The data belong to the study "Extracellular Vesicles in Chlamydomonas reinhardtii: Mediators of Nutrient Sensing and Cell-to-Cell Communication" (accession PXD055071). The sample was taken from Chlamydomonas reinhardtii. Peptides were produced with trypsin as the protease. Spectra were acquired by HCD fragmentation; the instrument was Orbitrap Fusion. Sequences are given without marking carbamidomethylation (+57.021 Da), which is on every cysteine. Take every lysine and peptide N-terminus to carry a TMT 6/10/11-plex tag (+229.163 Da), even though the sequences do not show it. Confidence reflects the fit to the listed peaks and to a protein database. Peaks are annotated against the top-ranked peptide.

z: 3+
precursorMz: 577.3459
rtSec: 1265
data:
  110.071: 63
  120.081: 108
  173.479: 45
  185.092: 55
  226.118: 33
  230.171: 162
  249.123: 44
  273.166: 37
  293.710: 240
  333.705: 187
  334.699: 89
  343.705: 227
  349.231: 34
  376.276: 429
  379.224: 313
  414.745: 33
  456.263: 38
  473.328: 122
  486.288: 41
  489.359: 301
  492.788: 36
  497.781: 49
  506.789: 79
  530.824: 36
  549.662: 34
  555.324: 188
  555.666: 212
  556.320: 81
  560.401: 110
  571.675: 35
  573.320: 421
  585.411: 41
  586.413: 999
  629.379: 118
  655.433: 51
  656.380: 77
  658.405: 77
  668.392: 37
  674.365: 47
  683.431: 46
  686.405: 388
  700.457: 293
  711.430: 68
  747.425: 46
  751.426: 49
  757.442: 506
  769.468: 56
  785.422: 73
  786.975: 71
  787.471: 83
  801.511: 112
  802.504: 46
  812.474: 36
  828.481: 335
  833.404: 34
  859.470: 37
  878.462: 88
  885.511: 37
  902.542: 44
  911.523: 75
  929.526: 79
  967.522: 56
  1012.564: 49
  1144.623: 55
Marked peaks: tag ion at 230.17; y3++ at 293.71; y1 at 376.28; b3 at 486.29; y2 at 489.36; p-NH3+++ at 571.68; b4 at 573.32; y3 at 586.41; a5 at 658.41; b5-H2O at 668.39; y4-NH3 at 683.43; b5 at 686.41; y4 at 700.46; b6 at 757.44; y5 at 801.51; b7 at 828.48; b8-H2O at 911.52; b8 at 929.53; b9-H2O at 1012.56; b10 at 1144.62
Proposed sequence: AANSLAATTNPLK [firm, 99%]
Elemental formula: C70[13C]8H134N18[15N]2O23
Monoisotopic mass: 1729.0140 Da
Mass error: +1.1 ppm
Measured neutral mass: 1729.016 Da
Stretches of unproven order: A1-N3